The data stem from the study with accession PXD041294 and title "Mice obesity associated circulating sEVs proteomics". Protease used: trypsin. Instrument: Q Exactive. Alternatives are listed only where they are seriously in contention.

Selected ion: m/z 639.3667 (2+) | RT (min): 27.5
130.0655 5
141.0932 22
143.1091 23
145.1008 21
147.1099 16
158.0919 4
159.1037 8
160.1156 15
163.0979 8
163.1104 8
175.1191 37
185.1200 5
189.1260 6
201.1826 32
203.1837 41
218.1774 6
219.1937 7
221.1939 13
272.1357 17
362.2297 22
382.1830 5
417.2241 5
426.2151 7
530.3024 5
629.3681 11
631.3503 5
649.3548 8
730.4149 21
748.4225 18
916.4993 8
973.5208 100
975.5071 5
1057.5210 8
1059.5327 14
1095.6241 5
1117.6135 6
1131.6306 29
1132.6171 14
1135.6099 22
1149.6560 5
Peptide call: [iTRAQ8plex]-GWTVIQNR, near certain
PTMs: an iTRAQ 8-plex tag on the N-terminus
Calculated monoisotopic mass: 1276.7195 Da
Precursor mass error: -0.5 ppm
Share of listed intensity explained: 26%
Peptide ends: one end was not made by the enzyme
Interpreted peaks: y1-NH3 = 158.0919, y1 = 175.1191, y2-NH3 = 272.1357, b1 = 362.2297, y3 = 417.2241, y4 = 530.3024, y5 = 629.3681, b3-H2O = 631.3503, b3 = 649.3548, y6 = 730.4149, b4 = 748.4225, y7 = 916.4993